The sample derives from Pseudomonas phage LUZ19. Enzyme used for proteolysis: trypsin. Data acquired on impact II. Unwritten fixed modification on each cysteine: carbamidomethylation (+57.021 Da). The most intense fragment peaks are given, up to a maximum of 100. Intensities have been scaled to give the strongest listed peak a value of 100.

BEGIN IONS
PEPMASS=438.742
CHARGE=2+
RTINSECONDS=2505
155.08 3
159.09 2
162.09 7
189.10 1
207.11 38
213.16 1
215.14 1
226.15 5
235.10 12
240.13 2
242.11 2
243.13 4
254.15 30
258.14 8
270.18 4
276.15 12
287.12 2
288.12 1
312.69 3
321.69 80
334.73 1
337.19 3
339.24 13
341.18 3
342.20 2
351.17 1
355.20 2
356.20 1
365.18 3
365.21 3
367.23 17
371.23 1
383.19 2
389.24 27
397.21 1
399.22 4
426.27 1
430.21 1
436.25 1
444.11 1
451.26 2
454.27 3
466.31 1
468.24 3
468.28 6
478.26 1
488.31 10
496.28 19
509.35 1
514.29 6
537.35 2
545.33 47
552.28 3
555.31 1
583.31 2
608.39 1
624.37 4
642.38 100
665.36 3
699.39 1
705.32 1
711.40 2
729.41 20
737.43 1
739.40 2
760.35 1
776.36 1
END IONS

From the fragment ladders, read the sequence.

The precursor sits at m/z 438.742 with charge 2+, so the neutral mass is 875.469 Da.

y series, read from the C-terminus, starting from water plus a proton (19.018):
y2 276.15: +257.13 = tentatively A + W, or E + K, or R + T, order unknown
y3 389.24: +113.09 = L/I
y4 488.31: +99.07 = V
y5 545.33: +57.02 = G
y6 642.38: +97.05 = P
y7 729.41: +87.03 = S
Between the last y ion and the whole peptide (MH+): 147.07 = F

Result: FSPGVL[257.13 Da], incomplete where a mass is shown. Mass does not tell L from I, so L stands for either.

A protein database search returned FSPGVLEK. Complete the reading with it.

- EK: calculated 257.138, observed 257.13
Whole peptide: calculated 875.475 Da, measured 875.469.

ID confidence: very high
Fragment annotation: a2 at 207.11 | b2 at 235.10 | internal-SPG at 242.11 | internal-PGV at 254.15 | y2-H2O at 258.14 | internal-GVL at 270.18 | y2 at 276.15 | y6-H2O^2 at 312.69 | y6^2 at 321.69 | internal-SPGV at 341.18 | internal-VLE at 342.20 | y7^2 at 365.21 | internal-PGVL at 367.23 | y3-H2O at 371.23 | y3 at 389.24 | internal-GVLE at 399.22 | y4 at 488.31 | internal-PGVLE at 496.28 | y5 at 545.33 | y6-H2O at 624.37 | y6 at 642.38 | y7-H2O at 711.40 | y7 at 729.41